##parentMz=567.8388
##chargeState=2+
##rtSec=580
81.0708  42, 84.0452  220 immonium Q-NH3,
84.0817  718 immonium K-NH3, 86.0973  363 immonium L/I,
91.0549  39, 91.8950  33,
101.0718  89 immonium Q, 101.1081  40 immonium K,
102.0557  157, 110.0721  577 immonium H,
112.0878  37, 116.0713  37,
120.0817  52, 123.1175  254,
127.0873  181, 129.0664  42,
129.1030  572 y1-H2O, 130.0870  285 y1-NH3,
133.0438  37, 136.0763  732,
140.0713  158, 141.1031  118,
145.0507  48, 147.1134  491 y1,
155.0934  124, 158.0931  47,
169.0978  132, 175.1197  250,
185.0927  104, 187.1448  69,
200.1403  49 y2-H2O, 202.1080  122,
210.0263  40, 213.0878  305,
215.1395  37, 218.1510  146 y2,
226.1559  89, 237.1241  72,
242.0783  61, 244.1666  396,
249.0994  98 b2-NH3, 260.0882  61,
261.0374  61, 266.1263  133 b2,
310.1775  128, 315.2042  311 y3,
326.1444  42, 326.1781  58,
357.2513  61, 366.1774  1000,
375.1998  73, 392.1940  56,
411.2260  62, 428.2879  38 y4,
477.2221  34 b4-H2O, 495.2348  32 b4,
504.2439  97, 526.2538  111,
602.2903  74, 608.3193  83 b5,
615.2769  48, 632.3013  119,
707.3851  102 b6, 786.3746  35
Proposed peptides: {"HQQTLVIPAK": "90%"}
Mods: none
Formula: C51H87N15O14
Theoretical neutral mass: 1133.6557 Da
Precursor error: +6.5 ppm
Matched intensity: 43%
Cleavages seen: 7 of 9
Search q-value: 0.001
Organism: Vicugna pacos
Precursor neutral mass: 1133.663 Da
Stretches of unproven order: H1-Q2, Q3-T4

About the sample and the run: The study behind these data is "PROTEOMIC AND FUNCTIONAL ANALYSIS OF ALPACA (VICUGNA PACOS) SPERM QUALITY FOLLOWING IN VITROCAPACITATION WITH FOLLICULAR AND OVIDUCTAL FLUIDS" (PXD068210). Sample source (organism): Vicugna pacos. Sample conditions: material: follicular fluid; time: preovulatory (7-9 mm follicles). The digestion used trypsin. Data were collected with HCD fragmentation on Q Exactive.